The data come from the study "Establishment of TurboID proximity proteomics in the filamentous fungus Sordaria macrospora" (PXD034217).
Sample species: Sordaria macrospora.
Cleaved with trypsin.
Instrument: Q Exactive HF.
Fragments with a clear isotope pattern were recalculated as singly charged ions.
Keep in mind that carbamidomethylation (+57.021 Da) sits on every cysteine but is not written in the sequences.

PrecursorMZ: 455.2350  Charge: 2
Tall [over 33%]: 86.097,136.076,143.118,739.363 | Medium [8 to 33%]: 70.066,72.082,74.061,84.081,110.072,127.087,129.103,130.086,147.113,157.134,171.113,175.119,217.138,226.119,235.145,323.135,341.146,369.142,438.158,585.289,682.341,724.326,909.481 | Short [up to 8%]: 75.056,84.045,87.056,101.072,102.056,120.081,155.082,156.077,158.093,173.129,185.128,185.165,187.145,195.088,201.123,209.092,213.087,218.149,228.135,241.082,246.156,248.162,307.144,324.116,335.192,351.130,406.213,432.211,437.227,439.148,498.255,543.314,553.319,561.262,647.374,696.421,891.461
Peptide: GIGPSYSTK
Estimated probability: 0.99
Mods: none
Explained intensity: 56%
Bond coverage: 7 of 8
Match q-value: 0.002
Species: Sordaria macrospora
Observed mass: 908.455 Da
Explained peaks:
* 70.066 = P immonium
* 74.061 = T immonium
* 84.081 = K-NH3 immonium
* 86.097 = L/I immonium
* 127.087 = GP-CO internal
* 129.103 = y1-H2O
* 130.086 = y1-NH3
* 136.076 = Y immonium
* 143.118 = a2
* 147.113 = y1
* 155.082 = GP internal
* 171.113 = b2
* 228.135 = b3
* 248.162 = y2
* 335.192 = y3
* 498.255 = y4
* 585.289 = y5
* 682.341 = y6
* 739.363 = y7